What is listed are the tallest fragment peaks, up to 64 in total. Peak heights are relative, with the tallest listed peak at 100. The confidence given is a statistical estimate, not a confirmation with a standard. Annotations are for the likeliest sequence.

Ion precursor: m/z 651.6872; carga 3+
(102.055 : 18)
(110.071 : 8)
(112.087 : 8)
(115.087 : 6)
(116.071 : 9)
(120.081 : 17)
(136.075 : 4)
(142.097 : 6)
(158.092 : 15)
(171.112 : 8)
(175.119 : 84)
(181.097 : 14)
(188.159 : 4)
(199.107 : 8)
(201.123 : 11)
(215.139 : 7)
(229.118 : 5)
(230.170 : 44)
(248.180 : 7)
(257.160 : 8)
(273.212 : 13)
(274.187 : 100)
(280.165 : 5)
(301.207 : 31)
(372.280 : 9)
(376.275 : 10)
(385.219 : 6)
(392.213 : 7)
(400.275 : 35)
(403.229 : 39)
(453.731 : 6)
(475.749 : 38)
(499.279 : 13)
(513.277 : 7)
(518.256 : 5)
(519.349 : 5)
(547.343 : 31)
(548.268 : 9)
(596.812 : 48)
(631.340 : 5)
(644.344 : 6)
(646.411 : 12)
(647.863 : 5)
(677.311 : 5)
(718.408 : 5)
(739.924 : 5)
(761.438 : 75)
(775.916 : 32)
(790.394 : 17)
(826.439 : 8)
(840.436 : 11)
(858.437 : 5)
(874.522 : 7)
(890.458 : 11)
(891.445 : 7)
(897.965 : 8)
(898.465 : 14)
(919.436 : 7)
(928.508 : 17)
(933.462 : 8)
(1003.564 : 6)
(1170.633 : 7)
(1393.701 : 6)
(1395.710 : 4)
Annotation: imm E at 102.055; imm R-NH3 at 112.087; imm F at 120.081; y1-NH3 at 158.092; int PT-CO at 171.112; y1 at 175.119; int PT-H2O at 181.097; int PT at 199.107; int TV at 201.123; int DL at 229.118; intact tag at 230.170; y2-NH3 at 257.160; a1 at 273.212; y2 at 274.187; b1 at 301.207; a2 at 372.280; y3-H2O at 385.219; b2 at 400.275; y3 at 403.229; y4 at 518.256; a3 at 519.349; b3 at 547.343; y10^2 at 596.812; y5 at 631.340; b4 at 646.411; b5 at 761.438; b6 at 874.522; y8 at 928.508
Sequences that fit:
1. (tmt)-AVFVDLEPTVIDEVR, carrying a sodium ion in place of a proton (+21.982 Da) at an undetermined site, probability 0.90
Observed mass: 1952.040 Da

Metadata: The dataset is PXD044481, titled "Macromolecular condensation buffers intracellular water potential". Derived from Mus musculus. Primary mouse lung fibroblasts were adapted for two weeks to different temperatures and medium osmolarities to study proteome and phosphoproteome adaptation to changes in water potential. Ten samples (five conditions in duplicate) were TMT-labelled, pooled and fractionated. Conditions of this sample: material: primary lung fibroblasts; tmt channels: control, hypoosmotic, hyperosmotic, low temperature, high temperature (duplicates) mixed in one run. The protease used was trypsin. Note that the data were acquired on Q Exactive with HCD fragmentation.